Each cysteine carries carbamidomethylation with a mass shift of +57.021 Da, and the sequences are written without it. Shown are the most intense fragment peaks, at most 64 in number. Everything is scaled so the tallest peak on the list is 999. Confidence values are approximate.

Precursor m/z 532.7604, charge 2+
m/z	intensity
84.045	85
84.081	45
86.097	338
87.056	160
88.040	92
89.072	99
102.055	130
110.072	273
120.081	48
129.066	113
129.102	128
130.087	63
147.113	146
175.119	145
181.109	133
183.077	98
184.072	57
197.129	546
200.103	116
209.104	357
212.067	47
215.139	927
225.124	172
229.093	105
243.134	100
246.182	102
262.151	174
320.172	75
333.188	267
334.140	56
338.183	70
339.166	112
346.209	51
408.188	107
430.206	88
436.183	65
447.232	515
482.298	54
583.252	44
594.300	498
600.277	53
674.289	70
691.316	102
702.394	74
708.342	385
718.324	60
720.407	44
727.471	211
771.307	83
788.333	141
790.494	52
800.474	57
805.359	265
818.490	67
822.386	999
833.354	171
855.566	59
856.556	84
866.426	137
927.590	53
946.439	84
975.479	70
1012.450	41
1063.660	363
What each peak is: {"84.045": "immonium E-H2O", "86.097": "immonium L/I", "87.056": "immonium N", "102.055": "a1", "120.081": "immonium F", "175.119": "y1", "215.139": "a2", "225.124": "b2-H2O", "229.093": "internal NN", "243.134": "b2", "262.151": "y2", "333.188": "y3", "339.166": "b3-H2O", "430.206": "y4-NH3", "447.232": "y4", "594.300": "y5", "600.277": "b5-H2O", "691.316": "y6-NH3", "708.342": "y6", "805.359": "y7-NH3", "822.386": "y7"}
Rank 1: EINNFNASR, 0.99
PTMs: none; Chemical formula: C44H69N15O16; Calculated mass: 1063.5047 Da; Matched intensity: 54%; Bonds covered: 7 of 8; Neutral mass: 1063.506 Da; Stretches of unproven order: E1-I2

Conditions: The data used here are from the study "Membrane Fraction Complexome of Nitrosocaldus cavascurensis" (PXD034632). The biological material was derived from Candidatus Nitrosocaldus cavascurensis. Conditions of this sample: material: cell membrane fraction; medium: freshwater medium with 1 mM ammonium chloride and 1 mM pyruvate; setting: bioreactor batch culture at 68 °C, pH 7.0; extract: n-dodecyl-beta-D-maltoside solubilized membrane proteins, blue-native PAGE gel bands. Digestion was done with trypsin. The instrument in this experiment was Q Exactive HF. Charge deconvolution was applied to those fragments whose charge was readable.